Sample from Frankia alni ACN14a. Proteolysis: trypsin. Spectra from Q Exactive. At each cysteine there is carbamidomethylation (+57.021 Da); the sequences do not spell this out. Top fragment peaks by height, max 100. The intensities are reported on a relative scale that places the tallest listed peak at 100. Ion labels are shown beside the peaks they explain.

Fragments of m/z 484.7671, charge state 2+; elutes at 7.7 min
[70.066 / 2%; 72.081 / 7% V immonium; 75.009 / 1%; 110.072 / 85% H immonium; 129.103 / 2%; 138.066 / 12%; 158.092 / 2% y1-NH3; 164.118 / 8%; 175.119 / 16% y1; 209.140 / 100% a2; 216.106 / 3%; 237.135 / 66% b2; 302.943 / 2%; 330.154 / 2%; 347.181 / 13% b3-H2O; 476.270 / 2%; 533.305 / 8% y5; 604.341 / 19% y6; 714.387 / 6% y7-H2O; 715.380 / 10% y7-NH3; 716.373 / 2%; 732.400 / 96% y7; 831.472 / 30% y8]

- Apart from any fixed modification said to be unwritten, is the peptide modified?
  No reportable modification.

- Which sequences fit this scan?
  HVQASTVAR
Estimated probability: 0.99

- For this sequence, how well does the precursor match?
  Calc. m/z 484.7672, error -0.3 ppm.